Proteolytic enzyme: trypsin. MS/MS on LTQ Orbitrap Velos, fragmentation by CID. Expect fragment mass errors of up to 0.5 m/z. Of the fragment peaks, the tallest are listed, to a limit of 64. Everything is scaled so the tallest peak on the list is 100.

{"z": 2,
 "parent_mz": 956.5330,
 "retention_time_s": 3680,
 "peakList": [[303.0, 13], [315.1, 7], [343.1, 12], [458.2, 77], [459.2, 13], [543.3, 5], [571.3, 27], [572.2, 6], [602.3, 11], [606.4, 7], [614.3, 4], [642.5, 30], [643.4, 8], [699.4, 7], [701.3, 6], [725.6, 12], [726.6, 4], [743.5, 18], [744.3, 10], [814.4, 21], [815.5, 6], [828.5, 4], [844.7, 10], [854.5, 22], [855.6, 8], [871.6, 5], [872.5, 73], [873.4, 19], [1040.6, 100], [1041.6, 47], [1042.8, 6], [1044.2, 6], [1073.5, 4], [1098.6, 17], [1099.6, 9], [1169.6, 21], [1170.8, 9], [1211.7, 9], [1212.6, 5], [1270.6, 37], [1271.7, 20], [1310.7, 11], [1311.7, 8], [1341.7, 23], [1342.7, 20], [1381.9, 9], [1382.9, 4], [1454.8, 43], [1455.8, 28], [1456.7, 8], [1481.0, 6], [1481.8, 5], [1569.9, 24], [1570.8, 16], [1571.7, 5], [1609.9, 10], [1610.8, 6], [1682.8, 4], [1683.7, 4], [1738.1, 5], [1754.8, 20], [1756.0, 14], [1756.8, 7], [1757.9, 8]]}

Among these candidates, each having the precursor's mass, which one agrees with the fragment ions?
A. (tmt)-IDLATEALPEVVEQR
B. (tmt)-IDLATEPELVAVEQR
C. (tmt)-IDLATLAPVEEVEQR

B, sequence (tmt)-IDLATEPELVAVEQR.

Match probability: 99%
Fragment ions: {"303.0": "y2", "602.3": "y5", "701.3": "y6", "814.4": "y7", "1040.6": "y9", "1169.6": "y10", "1270.6": "y11", "1341.7": "y12", "1454.8": "y13", "1569.9": "y14", "343.1": "b1", "458.2": "b2", "571.3": "b3", "642.5": "b4", "743.5": "b5", "872.5": "b6", "1098.6": "b8", "1211.7": "b9", "1310.7": "b10", "1381.9": "b11", "1481.0": "b12", "1609.9": "b13", "1738.1": "b14", "725.6": "b5-H2O", "854.5": "b6-H2O", "315.1": "a1", "543.3": "a3", "614.3": "a4", "459.2": "b2 13C", "572.2": "b3 13C", "643.4": "b4 13C", "726.6": "b5-H2O 13C", "744.3": "b5 13C", "815.5": "y7 13C", "855.6": "b6-H2O 13C", "873.4": "b6 13C", "1041.6": "y9 13C", "1099.6": "b8 13C", "1170.8": "y10 13C", "1212.6": "b9 13C", "1271.7": "y11 13C", "1311.7": "b10 13C", "1342.7": "y12 13C", "1382.9": "b11 13C", "1455.8": "y13 13C", "1481.8": "b12 13C", "1570.8": "y14 13C", "1610.8": "b13 13C"}